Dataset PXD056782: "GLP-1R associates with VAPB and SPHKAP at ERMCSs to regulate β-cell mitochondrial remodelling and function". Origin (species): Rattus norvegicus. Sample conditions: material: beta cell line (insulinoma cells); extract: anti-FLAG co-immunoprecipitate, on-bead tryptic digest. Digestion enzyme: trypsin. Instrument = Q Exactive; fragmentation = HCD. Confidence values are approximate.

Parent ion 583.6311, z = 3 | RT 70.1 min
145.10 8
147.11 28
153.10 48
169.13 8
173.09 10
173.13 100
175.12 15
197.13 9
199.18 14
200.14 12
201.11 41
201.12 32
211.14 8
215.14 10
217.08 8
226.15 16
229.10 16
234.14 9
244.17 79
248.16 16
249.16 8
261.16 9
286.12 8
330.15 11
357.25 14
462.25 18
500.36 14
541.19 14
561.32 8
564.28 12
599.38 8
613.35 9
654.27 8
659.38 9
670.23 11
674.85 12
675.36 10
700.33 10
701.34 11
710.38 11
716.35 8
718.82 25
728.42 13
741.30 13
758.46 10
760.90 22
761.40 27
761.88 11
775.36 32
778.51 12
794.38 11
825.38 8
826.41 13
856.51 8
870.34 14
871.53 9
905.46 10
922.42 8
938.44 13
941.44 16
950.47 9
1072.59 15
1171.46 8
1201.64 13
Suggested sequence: PMTAFESEKEIELPK 99%
Mods: none
Elemental formula: C78H125N17O26S
Error: +0.7 ppm
Explained intensity: 33%
Cleavages seen: 12 of 14
From protein: G-rich sequence factor 1 (Grsf1, A0A8I6G4I5)
Order not shown by the fragments: S7-E8, I11-E12
Labelled peaks: 244.17 -> y2, 201.11 -> a2, 147.11 -> y1, 761.40 -> y13 2+ 13C, 760.90 -> y13 2+, 226.15 -> y2-H2O, 229.10 -> b2, 1072.59 -> y9, 357.25 -> y3, 728.42 -> y6, 826.41 -> y14 2+, 1201.64 -> y10, 674.85 -> y11 2+, 330.15 -> b3, 856.51 -> y7, 599.38 -> y5